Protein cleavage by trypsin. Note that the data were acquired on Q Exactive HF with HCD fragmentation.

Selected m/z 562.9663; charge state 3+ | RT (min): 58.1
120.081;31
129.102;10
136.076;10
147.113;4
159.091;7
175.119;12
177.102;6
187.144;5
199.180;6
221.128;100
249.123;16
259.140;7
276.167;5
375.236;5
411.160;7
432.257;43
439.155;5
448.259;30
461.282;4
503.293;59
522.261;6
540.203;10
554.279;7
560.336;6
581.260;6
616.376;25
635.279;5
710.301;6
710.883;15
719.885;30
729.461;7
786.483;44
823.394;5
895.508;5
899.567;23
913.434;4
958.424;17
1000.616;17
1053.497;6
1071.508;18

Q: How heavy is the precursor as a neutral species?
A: Taking the proton mass 1.00728 off the m/z and then multiplying by 3 gives 1685.877 Da.

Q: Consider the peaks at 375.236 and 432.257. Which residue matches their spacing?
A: The observed gap, 57.021, agrees with the residue mass of glycine (G), 57.021.

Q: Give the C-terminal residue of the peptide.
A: That is arginine (R).

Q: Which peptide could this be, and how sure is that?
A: TFGEDHTIGLLAGVTR (confidence 99%)

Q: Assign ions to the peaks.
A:
F immonium: 120.081
y1: 175.119
a2: 221.128
b2: 249.123
y2-17: 259.140
y2: 276.167
y3: 375.236
y4: 432.257
GEDH internal: 439.155
y5: 503.293
y11-18^2: 560.336
y6: 616.376
y14-18^2: 710.883
y14^2: 719.885
y7: 729.461
y8: 786.483
y9: 899.567
b9: 958.424
y10: 1000.616
b10-18: 1053.497
b10: 1071.508

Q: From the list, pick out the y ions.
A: y1, y2, y3, y4, y5, y6, y7, y8, y9, y10 and y14.

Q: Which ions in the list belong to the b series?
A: b2, b9 and b10.

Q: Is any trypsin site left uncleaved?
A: Missed cleavages: none.

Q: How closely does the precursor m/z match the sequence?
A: Calculated m/z: 562.9652; error: +2.0 ppm.